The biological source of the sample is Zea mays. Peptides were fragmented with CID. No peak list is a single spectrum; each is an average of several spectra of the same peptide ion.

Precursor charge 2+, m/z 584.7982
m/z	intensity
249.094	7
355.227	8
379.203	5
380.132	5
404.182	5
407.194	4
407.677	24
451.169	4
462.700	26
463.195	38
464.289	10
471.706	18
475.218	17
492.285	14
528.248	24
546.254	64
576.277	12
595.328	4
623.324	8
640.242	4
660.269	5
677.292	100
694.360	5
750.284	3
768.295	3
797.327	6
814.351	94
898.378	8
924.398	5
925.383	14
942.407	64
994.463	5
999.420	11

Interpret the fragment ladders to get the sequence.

Charge 2+ and m/z 584.7982 put the neutral mass of the precursor at 1167.582 Da.

y series (read from the C-terminus; start 19.018, water plus a proton):
y? 404.182: +385.164 = unidentified residues
y? 475.218: +71.036 = A
y? 546.254: +71.036 = A
y? 677.292: +131.038 = M
y? 814.351: +137.059 = H
y? 942.407: +128.056 = Q
What is left from the last y ion to MH+: 226.18 = maybe L/I + L/I

Take a proton (1.007) as the start and read the b series from the N-terminus:
b? 355.227: +354.220 = unidentified residues
b? 492.285: +137.058 = H
b? 623.324: +131.039 = M
b? 694.360: +71.036 = A
b? 994.463: +300.103 = a gap (could be H + Y, or N + W, in either order)
MH+ minus water minus the last b ion: 156.12 = R

Between the cleavages of b 994.463 and y 404.182, by the precursor mass: 229.05 = unidentified residues

So far the sequence reads <gap 226.18>QHMAA<gap 229.05>R, with masses in place of the unread parts.

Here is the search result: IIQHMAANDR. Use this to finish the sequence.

The gap of 226.18 is II, calculated 226.168.
The gap of 229.05 is ND, calculated 229.070.
Its calculated mass is 1167.582 Da, and the precursor gives 1167.582.

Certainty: 0.99
Peak annotations: 355.23 b3 | 379.20 int. IQH | 404.18 y3 | 407.68 y7++ | 462.70 y8-H2O++ | 463.20 y8-NH3++ | 464.29 a4 | 471.71 y8++ | 475.22 y4 | 492.29 b4 | 528.25 y9++ | 546.25 y5 | 576.28 precursor-NH3++ | 595.33 a5 | 623.32 b5 | 660.27 y6-NH3 | 677.29 y6 | 694.36 b6 | 797.33 y7-NH3 | 814.35 y7 | 924.40 y8-H2O | 925.38 y8-NH3 | 942.41 y8 | 994.46 b9